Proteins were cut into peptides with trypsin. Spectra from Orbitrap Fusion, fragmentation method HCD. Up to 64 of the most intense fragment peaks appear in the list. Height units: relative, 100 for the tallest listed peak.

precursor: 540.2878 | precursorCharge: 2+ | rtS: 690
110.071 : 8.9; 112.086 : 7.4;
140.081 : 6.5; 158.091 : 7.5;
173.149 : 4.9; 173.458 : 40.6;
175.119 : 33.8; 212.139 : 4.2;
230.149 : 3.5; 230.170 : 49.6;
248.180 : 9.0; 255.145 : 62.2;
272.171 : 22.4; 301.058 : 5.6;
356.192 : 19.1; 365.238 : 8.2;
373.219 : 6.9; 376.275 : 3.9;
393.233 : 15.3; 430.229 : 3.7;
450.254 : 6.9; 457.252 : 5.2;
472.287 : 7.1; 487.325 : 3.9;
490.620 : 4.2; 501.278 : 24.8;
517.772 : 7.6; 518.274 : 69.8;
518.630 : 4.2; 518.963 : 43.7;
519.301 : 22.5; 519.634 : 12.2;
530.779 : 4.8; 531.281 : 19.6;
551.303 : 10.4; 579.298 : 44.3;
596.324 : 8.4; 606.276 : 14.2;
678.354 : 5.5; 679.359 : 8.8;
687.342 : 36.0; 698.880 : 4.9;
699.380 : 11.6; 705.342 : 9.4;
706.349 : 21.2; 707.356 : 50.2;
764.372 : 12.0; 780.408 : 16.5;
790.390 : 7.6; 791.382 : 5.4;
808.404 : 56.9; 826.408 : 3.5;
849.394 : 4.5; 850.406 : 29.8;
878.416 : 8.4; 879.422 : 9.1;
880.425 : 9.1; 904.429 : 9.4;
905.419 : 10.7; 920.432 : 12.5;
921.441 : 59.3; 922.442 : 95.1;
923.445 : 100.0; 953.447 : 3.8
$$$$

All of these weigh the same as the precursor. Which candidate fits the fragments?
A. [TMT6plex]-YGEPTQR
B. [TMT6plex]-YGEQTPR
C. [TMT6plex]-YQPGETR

[TMT6plex]-YGEQTPR, option B.

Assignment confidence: 99%
Peak annotations: 112.086 -> immonium R-NH3; 158.091 -> y1-NH3+; 175.119 -> y1+; 230.170 -> intact tag; 255.145 -> y2-NH3+; 272.171 -> y2+; 356.192 -> y3-NH3+; 365.238 -> a1+; 373.219 -> y3+; 393.233 -> b1+; 450.254 -> b2+; 501.278 -> y4+; 531.281 -> prec-H2O++; 551.303 -> a3+; 579.298 -> b3+; 679.359 -> a4+; 687.342 -> y6+; 707.356 -> b4+; 780.408 -> a5+; 790.390 -> b5-H2O+; 791.382 -> b5-NH3+; 808.404 -> b5+